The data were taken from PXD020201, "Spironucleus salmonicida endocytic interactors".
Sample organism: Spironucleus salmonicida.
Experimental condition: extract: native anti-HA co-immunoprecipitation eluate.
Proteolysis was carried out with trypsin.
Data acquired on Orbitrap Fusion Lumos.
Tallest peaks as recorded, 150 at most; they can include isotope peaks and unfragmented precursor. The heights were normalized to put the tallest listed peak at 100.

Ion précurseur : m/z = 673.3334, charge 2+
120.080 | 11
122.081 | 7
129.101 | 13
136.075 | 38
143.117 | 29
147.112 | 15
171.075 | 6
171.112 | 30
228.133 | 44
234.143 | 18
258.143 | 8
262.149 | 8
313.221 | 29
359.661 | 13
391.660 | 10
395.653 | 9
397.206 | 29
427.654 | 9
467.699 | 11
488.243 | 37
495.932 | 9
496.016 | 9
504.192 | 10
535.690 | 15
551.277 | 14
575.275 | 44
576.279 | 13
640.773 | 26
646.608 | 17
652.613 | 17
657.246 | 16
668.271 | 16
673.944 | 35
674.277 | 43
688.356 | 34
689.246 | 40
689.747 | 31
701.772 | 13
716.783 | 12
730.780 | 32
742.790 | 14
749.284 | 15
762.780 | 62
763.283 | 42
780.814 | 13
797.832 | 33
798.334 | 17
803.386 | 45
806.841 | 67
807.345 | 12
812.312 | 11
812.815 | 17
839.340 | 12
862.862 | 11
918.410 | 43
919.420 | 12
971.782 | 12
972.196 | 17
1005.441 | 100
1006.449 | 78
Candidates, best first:
* GLGLSDDLSPESR, probability 0.99
Mods: none; Formula: C55H92N16O23; Precursor mass error: +0.1 ppm; Bond coverage: 9 of 12; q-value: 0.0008; Protein: RuvB-like helicase (SS50377_11704, V6M489); Location: 16-28; Species: Spironucleus salmonicida
What each peak is:
ion	m/z
y9	1005.44
y9 iso1	1006.45
y7	803.39
y5	575.28
b3	228.13
y8	918.41
y4	488.24
y6	688.36
b2	171.11
a2	143.12
y5 iso1	576.28
y8 iso1	919.42
y2	262.15
int GLS	258.14